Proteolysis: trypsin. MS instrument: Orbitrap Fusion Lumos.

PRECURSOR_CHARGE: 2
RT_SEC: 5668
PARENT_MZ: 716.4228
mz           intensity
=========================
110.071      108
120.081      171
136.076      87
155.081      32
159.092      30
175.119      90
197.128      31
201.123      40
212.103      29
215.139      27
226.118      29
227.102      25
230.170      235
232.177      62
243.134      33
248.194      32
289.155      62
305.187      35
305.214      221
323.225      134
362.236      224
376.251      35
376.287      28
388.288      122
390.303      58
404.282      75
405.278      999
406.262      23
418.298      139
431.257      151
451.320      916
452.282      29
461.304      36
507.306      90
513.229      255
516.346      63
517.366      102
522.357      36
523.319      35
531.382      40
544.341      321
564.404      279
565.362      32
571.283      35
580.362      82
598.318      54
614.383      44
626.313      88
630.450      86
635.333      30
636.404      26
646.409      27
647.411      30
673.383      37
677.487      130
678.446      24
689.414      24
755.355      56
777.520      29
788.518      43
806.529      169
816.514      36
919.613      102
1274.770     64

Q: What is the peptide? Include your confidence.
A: (+304.21)-GC(+47.98)LELIK(+304.21) (90%)

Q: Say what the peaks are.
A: 451.320: y1 +K(+304.21) | 564.404: y2 +I | 677.487: y3 +L | 806.529: y4 +E | 919.613: y5 +L | 362.236: b1 +(+304.21)-G | 513.229: b2 +C(+47.98) | 626.313: b3 +L | 755.355: b4 +E | 788.518: y4-H2O | 598.318: a3 | 305.214: intact tag

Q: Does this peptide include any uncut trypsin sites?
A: The peptide contains none.

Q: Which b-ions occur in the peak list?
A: b1, b2, b3 and b4.

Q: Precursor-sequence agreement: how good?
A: The m/z should be 716.4223 in theory, so the error is +0.7 ppm.